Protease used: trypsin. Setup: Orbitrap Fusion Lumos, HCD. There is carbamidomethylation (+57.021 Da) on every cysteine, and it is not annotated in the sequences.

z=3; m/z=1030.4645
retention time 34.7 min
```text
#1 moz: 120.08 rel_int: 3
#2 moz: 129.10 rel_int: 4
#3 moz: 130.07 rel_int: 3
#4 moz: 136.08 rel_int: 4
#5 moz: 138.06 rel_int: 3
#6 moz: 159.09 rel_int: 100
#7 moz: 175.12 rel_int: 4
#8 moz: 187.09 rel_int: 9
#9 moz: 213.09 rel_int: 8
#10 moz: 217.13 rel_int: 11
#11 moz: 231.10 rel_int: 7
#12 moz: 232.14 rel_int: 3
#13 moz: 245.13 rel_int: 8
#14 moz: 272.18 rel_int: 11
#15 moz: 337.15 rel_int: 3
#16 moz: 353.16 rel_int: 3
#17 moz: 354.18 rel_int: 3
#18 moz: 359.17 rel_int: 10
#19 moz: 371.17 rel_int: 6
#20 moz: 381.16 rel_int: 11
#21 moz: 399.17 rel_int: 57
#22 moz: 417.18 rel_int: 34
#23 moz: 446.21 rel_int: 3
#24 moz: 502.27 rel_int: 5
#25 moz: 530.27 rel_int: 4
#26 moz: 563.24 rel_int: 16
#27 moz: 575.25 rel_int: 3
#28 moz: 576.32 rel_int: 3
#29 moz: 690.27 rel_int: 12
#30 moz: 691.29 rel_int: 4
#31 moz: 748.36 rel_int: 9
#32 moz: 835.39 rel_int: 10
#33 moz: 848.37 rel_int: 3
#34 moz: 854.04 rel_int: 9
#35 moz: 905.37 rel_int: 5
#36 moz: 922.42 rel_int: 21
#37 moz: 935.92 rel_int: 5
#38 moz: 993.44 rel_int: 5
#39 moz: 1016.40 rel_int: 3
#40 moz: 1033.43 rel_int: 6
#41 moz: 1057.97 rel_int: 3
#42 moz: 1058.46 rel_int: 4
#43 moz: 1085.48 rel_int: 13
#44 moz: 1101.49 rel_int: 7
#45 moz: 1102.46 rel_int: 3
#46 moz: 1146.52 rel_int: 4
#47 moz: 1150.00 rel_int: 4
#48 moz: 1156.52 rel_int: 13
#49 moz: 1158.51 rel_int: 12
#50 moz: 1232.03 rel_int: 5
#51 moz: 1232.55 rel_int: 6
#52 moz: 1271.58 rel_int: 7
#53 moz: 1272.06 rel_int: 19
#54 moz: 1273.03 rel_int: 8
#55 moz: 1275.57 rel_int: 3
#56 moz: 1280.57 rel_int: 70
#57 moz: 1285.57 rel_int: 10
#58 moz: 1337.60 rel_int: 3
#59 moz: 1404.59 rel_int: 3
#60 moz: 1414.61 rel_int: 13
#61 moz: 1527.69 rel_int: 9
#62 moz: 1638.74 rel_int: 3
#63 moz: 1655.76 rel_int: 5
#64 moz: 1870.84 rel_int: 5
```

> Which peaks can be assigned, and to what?
120.08 = imm(F) | 136.08 = imm(Y) | 159.09 = imm(W) | 175.12 = y1 | 213.09 = b2-H2O | 217.13 = internal PF-CO | 231.10 = b2 | 232.14 = y2 | 245.13 = internal PF | 359.17 = internal PFN | 399.17 = b3-H2O | 417.18 = b3 | 502.27 = a4 | 530.27 = b4 | 563.24 = y5 | 575.25 = internal PFNSE | 690.27 = internal PFNSED | 748.36 = y7 | 835.39 = y8 | 922.42 = y9 | 935.92 = y17(2+) | 993.44 = y18(2+) | 1057.97 = y19(2+) | 1085.48 = y10 | 1101.49 = y20(2+) | 1150.00 = y21-NH3(2+) | 1156.52 = y11 | 1158.51 = y21(2+) | 1232.03 = y22(2+) | 1272.06 = y23-NH3(2+) | 1280.57 = y23(2+) | 1285.57 = y12 | 1414.61 = y13 | 1527.69 = y14 | 1638.74 = y15-NH3 | 1655.76 = y15 | 1870.84 = y17

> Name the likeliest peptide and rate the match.
ETWIPFNSEDSQQLEEAYSSGKGCNGR
Est. probability: 99%

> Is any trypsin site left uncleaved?
Total missed: 1 (after K22).

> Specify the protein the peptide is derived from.
Triacylglycerol hydrolase DDHD2 (DDHD2, O94830), residues 54 to 80.

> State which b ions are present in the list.
b2, b3 and b4.

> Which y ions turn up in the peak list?
y1, y2, y5, y7, y8, y9, y10, y11, y12, y13, y14, y15, y17, y18, y19, y20, y21, y22 and y23.